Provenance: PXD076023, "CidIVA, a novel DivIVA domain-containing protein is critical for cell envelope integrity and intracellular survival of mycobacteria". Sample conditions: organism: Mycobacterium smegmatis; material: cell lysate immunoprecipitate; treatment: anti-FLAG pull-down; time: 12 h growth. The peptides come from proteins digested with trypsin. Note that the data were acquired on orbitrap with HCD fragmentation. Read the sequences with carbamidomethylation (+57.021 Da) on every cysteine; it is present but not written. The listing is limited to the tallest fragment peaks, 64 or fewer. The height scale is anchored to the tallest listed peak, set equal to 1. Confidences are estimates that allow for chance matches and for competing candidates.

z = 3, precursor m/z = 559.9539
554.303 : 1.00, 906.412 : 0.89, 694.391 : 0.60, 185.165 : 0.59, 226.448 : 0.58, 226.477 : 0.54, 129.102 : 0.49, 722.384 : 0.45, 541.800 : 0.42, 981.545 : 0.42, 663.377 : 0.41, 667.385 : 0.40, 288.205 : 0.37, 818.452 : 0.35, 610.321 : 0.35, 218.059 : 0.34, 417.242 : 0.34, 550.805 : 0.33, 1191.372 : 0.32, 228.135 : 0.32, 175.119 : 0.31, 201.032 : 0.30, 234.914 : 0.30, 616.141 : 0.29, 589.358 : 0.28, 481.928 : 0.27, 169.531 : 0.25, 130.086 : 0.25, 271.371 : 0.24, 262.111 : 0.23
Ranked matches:
- GCQLTHSNLLHEIR (confident)
Mods: only the fixed ones; Elemental formula: C70H116N24O22S; Bond coverage: 8 of 13; Order not shown by the fragments: G1-C2, Q3-L4, T5-H6, S7-L9
Peak labels:
554.303 : 1.00 <y4>, 906.412 : 0.89 <none>, 694.391 : 0.60 <none>, 185.165 : 0.59 <none>, 226.448 : 0.58 <none>, 226.477 : 0.54 <none>, 129.102 : 0.49 <none>, 722.384 : 0.45 <y12-NH3++>, 541.800 : 0.42 <none>, 981.545 : 0.42 <y8>, 663.377 : 0.41 <none>, 667.385 : 0.40 <y5>, 288.205 : 0.37 <y2>, 818.452 : 0.35 <none>, 610.321 : 0.35 <y10++>, 218.059 : 0.34 <b2>, 417.242 : 0.34 <y3>, 550.805 : 0.33 <y9-H2O++>, 1191.372 : 0.32 <none>, 228.135 : 0.32 <none>, 175.119 : 0.31 <y1>, 201.032 : 0.30 <none>, 234.914 : 0.30 <none>, 616.141 : 0.29 <none>, 589.358 : 0.28 <none>, 481.928 : 0.27 <none>, 169.531 : 0.25 <none>, 130.086 : 0.25 <none>, 271.371 : 0.24 <none>, 262.111 : 0.23 <none>